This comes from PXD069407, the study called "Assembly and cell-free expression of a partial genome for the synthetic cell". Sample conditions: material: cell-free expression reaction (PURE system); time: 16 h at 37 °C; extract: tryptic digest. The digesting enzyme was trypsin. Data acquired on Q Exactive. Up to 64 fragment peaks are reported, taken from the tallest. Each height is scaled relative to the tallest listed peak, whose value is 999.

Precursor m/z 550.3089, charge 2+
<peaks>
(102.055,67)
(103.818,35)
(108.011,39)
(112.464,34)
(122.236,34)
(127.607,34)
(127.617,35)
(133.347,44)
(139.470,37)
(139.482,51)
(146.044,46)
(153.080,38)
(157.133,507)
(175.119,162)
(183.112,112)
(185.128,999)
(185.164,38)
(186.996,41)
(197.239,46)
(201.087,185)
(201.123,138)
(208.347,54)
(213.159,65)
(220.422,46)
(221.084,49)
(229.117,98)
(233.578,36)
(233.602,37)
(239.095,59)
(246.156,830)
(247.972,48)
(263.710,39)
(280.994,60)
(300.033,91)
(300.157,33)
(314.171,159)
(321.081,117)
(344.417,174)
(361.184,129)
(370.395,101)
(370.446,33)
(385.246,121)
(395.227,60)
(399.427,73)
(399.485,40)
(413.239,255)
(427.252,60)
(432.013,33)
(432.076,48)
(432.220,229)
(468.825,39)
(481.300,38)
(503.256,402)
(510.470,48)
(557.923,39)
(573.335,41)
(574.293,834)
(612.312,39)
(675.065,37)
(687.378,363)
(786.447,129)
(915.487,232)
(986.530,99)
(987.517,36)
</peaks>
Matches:
1) LAEVNVADLR (about even)
2) LEAVNVADLR (less likely)
Observed mass: 1098.603 Da
Fragment matches for the first candidate: b2 at 185.13; a2 at 157.13; y6 at 687.38; b4 at 413.24; y8 at 915.49; y1 at 175.12; b3 at 314.17; y7 at 786.45; a4 at 385.25; y9 at 986.53; E immonium at 102.06; b4-H2O at 395.23; y5 at 573.34; int AEV at 300.16